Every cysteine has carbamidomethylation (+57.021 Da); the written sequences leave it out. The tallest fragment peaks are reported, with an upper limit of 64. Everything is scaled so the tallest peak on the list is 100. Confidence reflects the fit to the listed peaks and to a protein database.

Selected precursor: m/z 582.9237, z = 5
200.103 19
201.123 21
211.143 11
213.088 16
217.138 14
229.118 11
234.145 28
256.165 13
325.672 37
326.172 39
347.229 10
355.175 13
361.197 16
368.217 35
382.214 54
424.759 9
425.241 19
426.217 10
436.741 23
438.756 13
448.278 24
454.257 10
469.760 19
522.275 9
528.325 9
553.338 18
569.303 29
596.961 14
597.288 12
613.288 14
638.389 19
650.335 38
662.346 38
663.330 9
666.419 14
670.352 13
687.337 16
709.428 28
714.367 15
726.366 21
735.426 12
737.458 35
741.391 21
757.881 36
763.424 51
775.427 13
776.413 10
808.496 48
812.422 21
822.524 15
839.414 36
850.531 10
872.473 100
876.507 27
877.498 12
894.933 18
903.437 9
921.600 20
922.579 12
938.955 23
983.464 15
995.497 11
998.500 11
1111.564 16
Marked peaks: 234.145: y2, 256.165: b3, 326.172: int(PDL), 347.229: y3, 355.175: y6-NH3(2+), 425.241: int(PDLV), 448.278: y4, 709.428: b7, 714.367: y12(2+), 726.366: y6, 757.881: y13(2+), 822.524: b8, 839.414: y14(2+), 894.933: y15-NH3(2+), 903.437: y15(2+), 938.955: y16(2+), 983.464: y8, 995.497: y17(2+), 1111.564: y9
What it could be:
1) IAALKPDLVIAQYSGMKKEQYDTLSK [0.90]
Monoisotopic mass: 2909.5572 Da
Precursor mass error: +8.5 ppm
Matched intensity: 29%
Organism: Streptomyces peucetius
Measured neutral mass: 2909.582 Da
Order not shown by the fragments: I1-A3, L4-D7, G15-K17, E19-Q20, Y21-D22, S25-K26

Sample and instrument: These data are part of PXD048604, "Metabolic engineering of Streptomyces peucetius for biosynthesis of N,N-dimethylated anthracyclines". The sample is from Streptomyces peucetius subsp. caesius. Proteins were cut into peptides with trypsin. Setup: Q Exactive HF, HCD.